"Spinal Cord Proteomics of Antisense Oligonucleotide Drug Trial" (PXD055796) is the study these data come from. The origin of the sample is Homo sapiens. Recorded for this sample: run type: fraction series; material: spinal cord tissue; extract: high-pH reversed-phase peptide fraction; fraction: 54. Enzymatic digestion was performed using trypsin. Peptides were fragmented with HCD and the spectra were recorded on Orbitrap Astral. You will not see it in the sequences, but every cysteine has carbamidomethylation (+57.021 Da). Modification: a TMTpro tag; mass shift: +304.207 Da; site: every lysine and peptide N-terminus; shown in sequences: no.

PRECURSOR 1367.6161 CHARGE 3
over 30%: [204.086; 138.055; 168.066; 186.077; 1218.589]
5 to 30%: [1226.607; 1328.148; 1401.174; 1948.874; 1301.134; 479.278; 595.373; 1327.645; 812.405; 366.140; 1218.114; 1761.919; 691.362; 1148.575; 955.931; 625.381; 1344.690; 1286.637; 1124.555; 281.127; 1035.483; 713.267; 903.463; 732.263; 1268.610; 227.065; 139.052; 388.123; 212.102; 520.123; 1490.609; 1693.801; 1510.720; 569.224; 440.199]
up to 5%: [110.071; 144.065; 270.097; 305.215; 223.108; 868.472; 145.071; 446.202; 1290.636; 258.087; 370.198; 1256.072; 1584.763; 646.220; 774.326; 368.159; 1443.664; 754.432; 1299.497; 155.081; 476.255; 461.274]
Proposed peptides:
#1 SSPDTQDLYCLN[+1647.6132]ESSK as its M+1 isotope: 90%
Formula: C155[13C]14H273N27[15N]4O82S
Calculated mass: 4098.8217 Da
Bonds covered: 7 of 15
Source protein: BDNF/NT-3 growth factors receptor (NTRK2, Q16620)
Protein positions: 167-182
Organism: Homo sapiens
Neutral mass: 4099.826 Da (M+1 peak)
Residues the ladder does not order: S1-S2, P3-D4, T5-D7, Y9-L11, S14-K16
Identified fragments: HexNAc fragment oxonium = 138.055; HexNAc fragment oxonium = 144.065; HexNAc-2H2O oxonium = 168.066; HexNAc-H2O oxonium = 186.077; HexNAc oxonium = 204.086; intact tag = 305.215; HexHexNAc oxonium = 366.140; b2-H2O = 461.274; b2 = 479.278; y3 = 625.381; b4 = 691.362; y4 = 754.432; y5 = 868.472; b7 = 1035.483; y7-NH3 = 1124.555; b8 = 1148.575; Y0++ = 1226.607; y8-H2O = 1286.637; Y1++ = 1328.148; Y1+Fuc++ = 1401.174; Y3++ = 1510.720; b11 = 1584.763